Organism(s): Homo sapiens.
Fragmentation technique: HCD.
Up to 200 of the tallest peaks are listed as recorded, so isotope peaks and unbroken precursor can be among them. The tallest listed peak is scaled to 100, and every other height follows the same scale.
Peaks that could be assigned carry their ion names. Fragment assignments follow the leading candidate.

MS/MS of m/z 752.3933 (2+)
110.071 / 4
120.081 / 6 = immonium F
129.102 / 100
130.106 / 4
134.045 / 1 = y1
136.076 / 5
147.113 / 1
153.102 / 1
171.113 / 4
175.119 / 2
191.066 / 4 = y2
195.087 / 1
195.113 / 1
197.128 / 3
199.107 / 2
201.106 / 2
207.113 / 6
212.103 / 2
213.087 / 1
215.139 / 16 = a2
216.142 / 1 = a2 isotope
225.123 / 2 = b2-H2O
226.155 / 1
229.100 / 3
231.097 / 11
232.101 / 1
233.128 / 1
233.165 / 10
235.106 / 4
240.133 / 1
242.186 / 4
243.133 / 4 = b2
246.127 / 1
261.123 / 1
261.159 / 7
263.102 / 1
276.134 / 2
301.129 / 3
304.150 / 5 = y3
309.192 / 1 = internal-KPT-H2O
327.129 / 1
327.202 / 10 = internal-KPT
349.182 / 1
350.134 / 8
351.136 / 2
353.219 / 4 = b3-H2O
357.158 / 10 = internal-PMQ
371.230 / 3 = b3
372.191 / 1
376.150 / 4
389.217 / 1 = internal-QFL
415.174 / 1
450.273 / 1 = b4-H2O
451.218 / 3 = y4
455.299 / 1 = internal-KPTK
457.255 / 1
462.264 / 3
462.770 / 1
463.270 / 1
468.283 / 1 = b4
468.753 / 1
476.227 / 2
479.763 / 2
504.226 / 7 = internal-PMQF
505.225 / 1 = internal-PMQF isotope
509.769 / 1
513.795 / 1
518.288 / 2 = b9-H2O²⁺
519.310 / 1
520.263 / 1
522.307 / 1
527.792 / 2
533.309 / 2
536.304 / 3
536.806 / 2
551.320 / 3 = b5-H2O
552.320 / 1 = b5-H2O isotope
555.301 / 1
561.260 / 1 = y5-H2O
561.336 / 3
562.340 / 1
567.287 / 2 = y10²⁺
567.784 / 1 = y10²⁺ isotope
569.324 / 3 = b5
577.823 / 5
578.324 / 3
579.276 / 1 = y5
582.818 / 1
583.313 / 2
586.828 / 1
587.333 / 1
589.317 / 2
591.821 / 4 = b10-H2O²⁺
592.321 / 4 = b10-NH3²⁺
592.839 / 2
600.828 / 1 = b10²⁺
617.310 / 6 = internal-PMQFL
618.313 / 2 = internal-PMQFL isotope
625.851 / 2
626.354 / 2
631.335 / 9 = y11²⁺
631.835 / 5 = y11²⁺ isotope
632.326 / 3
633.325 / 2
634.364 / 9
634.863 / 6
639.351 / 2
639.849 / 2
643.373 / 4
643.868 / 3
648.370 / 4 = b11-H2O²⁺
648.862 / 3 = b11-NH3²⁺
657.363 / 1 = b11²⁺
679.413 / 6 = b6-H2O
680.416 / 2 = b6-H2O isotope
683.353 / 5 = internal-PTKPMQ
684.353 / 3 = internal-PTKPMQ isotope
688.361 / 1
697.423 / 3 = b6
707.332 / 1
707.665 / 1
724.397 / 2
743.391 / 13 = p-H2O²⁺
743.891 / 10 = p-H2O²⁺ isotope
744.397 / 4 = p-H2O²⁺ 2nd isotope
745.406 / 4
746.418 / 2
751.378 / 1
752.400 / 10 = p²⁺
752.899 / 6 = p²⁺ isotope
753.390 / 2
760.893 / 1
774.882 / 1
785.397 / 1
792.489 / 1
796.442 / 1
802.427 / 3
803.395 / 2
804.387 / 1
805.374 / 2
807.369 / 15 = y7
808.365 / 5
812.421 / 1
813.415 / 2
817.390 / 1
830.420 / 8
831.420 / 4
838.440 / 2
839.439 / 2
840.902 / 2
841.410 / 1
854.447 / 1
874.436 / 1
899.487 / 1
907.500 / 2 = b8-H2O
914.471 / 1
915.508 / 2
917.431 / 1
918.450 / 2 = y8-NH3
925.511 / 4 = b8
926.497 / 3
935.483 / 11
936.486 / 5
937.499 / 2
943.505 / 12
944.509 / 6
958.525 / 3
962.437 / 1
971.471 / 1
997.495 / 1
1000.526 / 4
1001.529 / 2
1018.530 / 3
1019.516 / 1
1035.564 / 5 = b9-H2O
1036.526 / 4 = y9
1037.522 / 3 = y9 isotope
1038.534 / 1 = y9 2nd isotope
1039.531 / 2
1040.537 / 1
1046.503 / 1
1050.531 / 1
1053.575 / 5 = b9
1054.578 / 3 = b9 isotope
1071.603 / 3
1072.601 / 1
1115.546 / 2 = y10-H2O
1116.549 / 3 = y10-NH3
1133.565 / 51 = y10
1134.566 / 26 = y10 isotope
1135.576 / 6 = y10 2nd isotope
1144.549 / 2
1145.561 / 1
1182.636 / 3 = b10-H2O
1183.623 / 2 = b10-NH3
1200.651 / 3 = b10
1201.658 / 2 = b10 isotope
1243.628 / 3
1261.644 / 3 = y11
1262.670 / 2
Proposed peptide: ELKPTKPMQFLGD
Estimated probability: 0.99
PTMs: none
Protein match: Phosphoglycerate mutase 2 (PGAM2, P15259)
Position in protein: 223-235
Organism: Homo sapiens
Observed mass: 1502.772 Da
Stretches of unproven order: E1-L2, P7-M8